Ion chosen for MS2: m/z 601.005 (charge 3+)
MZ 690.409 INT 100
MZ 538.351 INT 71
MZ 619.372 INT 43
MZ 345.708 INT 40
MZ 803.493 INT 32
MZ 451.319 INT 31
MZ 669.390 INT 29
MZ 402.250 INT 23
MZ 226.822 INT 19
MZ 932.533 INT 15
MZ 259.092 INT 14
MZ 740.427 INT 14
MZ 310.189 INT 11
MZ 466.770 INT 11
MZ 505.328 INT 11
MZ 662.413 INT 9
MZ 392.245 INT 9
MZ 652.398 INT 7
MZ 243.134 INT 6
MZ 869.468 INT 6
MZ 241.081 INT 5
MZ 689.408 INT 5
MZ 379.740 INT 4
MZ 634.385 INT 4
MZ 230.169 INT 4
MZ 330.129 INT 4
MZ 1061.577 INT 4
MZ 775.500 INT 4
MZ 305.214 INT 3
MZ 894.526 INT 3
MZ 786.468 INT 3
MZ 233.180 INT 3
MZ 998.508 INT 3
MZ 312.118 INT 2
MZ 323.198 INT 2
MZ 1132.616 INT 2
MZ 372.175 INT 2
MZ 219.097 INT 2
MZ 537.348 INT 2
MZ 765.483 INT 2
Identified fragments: 451.319 y1 +K(tmtpro), 538.351 y2 +S, 669.390 y3 +M, 740.427 y4 +A, 869.468 y5 +E, 998.508 y6 +E, 392.245 b1 +(tmtpro)-S, 505.328 b2 +I, 619.372 b3 +N, 690.409 b4 +A, 803.493 b5 +L, 932.533 b6 +E, 1061.577 b7 +E, 1132.616 b8 +A, 786.468 b5-NH3, 662.413 a4, 775.500 a5, 241.081 int EE-H2O, 243.134 int LE, 259.092 int EE, 312.118 int EEA-H2O, 330.129 int EEA, 372.175 int LEE, 305.214 cleaved tag
Suggested sequence: (tmtpro)-SINALEEAMSK(tmtpro)
Probability: 0.99
Modifications: a TMTpro tag on the N-terminus and a TMTpro tag on K11
Monoisotopic mass: 1799.9948 Da
Bond coverage: 10 of 10
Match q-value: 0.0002
Species: Bdellovibrio bacteriovorus
Neutral mass: 1799.993 Da
Order not fixed by the main ion series: none

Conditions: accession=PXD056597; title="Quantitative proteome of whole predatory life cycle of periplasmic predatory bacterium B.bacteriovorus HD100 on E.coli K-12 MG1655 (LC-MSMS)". Sample from Bdellovibrio bacteriovorus HD100. Recorded for this sample: strain: HD100 and K-12 MG1655; material: cell pellet; genotype: wild type; medium: Ca/HEPES buffer. Peptides were produced with trypsin as the protease. Instrument of acquisition: Orbitrap Fusion Lumos.